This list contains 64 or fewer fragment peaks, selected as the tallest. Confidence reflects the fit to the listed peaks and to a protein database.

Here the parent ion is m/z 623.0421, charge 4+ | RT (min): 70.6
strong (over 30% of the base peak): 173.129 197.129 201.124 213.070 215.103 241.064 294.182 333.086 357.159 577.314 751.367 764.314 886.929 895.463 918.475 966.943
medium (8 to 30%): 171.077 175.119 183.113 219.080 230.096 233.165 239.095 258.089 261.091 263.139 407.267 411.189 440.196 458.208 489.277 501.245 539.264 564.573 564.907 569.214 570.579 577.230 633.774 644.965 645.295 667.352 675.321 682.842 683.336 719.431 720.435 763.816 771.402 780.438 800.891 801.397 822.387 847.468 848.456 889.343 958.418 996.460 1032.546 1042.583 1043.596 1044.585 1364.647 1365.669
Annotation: y2 +FK at 294.182 | y3 +L at 407.267 | y5 +ME at 667.352 | y6 +L at 780.438 | y7 +D at 895.463 | y11++ at 682.842 | y12++ +H at 751.367 | y12+++ at 501.245 | y15++ +GDV at 886.929 | y16++ +C[Carbamidomethyl] at 966.943 | y16+++ at 644.965 | b2 +C[Carbamidomethyl]P at 258.089 | b3 +V at 357.159 | b4 +T at 458.208 | b15+++ at 570.579 | y16-NH3++ at 958.418 | b4-H2O at 440.196 | b5-H2O at 539.264 | a2 at 230.096 | int C[Carbamidomethyl]GD at 333.086 | y16+++ M+1 at 645.295
Peptide: C[Carbamidomethyl]PVTVC[Carbamidomethyl]GDVHGQFHDLMELFK
Match confidence: almost certain, 99%
Not ruled out: none
Mods: carbamidomethylation on C1 and carbamidomethylation on C6 | Chemical formula: C109H165N29O32S3 | Calculated monoisotopic mass: 2488.1338 Da | Share of listed intensity explained: 37% | Measured neutral mass: 2488.139 Da | Residues whose order the peaks leave open: C1-P2, G7-V9, G11-H14, M17-E18, F20-K21

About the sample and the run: Enzyme: trypsin. Precursor fragmentation: HCD.